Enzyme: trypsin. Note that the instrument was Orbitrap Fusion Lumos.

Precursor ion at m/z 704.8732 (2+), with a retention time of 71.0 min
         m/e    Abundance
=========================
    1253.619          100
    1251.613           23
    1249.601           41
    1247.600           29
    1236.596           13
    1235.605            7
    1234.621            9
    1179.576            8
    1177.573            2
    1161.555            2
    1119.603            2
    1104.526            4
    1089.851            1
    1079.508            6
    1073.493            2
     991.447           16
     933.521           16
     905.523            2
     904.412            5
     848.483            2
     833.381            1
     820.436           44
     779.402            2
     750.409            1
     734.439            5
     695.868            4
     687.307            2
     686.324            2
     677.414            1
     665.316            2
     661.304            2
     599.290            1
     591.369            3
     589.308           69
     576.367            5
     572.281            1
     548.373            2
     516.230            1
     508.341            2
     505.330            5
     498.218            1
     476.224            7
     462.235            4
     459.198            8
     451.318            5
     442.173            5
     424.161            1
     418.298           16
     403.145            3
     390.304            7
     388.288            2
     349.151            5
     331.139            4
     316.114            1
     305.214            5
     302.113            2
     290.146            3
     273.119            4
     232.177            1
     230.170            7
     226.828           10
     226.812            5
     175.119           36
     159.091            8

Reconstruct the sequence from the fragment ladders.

Precursor: m/z 704.8732; charge: 2+; neutral mass: 1407.732 Da.

The y-ion series, read from the C-terminus, with a start of 19.018 (water plus a proton):
y1 175.119: +156.101 = R
y2 290.146: +115.027 = D
y3 476.224: +186.078 = W
y4 589.308: +113.084 = L/I
y6 833.381: +244.073 = a gap that fits D + E, or M(+15.99) + P (order open)
y7 904.412: +71.031 = A
y8 991.447: +87.035 = S
Gap between the last y ion and the whole peptide (MH+): 417.29 = L/I with the terminal +304.21

b ions: N-terminus first, starting mass one proton (1.007):
b1 418.298: +417.291 = L/I with the terminal +304.21
b2 505.330: +87.032 = S
b3 576.367: +71.037 = A
b5 820.436: +244.069 = a gap that fits D + E, or M(+15.99) + P (order open)
b6 933.521: +113.085 = L/I
b7 1119.603: +186.082 = W
b8 1234.621: +115.018 = D
Interval from the last b ion to the full peptide (MH+ less H2O): 156.11 = R

Putting the steps together: [TMTpro]-LSA<gap 244.069>LWDR. This is not a full sequence. L is written for L/I.

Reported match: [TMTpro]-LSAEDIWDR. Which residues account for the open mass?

244.069: ED, 244.070 by calculation
The whole peptide comes to 1407.732 Da, against 1407.732 measured.

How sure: 0.99
Assignments:
ion	m/z
imm W	159.091
y1	175.119
y2-NH3	273.119
y2	290.146
internal-WD	302.113
tag ion	305.214
internal-AED	316.114
a1	390.304
internal-SAED	403.145
b1	418.298
y3-NH3	459.198
y3	476.224
b2	505.330
a3	548.373
y4-NH3	572.281
b3	576.367
y4	589.308
y5-H2O	686.324
y5-NH3	687.307
p-H2O++	695.868
b5	820.436
y6	833.381
y7	904.412
a6	905.523
b6	933.521
y8	991.447
b7	1119.603
b8	1234.621